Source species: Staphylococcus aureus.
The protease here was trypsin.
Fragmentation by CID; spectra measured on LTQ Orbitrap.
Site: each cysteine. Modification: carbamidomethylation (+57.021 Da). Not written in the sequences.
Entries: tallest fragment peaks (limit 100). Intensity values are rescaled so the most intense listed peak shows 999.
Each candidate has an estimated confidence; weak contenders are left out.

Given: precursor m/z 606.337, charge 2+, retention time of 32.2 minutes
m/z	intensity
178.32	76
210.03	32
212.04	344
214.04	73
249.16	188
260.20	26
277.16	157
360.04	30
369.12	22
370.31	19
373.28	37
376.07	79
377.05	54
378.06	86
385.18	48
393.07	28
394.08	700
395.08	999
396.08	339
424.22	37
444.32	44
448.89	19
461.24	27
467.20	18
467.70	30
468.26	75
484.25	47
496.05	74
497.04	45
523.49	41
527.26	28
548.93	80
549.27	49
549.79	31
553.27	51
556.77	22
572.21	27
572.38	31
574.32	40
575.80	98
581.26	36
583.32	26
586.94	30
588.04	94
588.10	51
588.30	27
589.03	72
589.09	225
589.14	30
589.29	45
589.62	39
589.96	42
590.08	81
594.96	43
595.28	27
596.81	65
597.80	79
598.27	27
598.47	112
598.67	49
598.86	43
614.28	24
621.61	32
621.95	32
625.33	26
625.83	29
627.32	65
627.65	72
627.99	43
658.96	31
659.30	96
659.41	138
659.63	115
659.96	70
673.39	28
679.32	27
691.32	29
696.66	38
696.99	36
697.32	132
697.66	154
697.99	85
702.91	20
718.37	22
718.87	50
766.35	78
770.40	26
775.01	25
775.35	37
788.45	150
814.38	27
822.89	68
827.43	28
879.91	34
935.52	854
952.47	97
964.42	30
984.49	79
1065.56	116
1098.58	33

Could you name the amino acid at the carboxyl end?
K = lysine.

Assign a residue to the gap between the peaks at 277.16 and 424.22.
Spacing 147.06 -> phenylalanine (F), residue mass 147.07.

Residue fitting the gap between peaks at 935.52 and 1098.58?
Spacing 163.06 -> tyrosine (Y), residue mass 163.06.

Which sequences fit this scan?
IYFESQAIIK, 99%

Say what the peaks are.
249.16 [a2] | 260.20 [y2] | 277.16 [b2] | 373.28 [y3] | 424.22 [b3] | 444.32 [y4] | 468.26 [y8++] | 549.79 [y9++] | 553.27 [b4] | 572.38 [y5] | 659.41 [y6] | 788.45 [y7] | 935.52 [y8] | 952.47 [b8] | 1065.56 [b9] | 1098.58 [y9]

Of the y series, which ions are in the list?
y2, y3, y4, y5, y6, y7, y8 and y9.

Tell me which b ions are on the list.
b2, b3, b4, b8 and b9.

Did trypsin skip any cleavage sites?
No, none.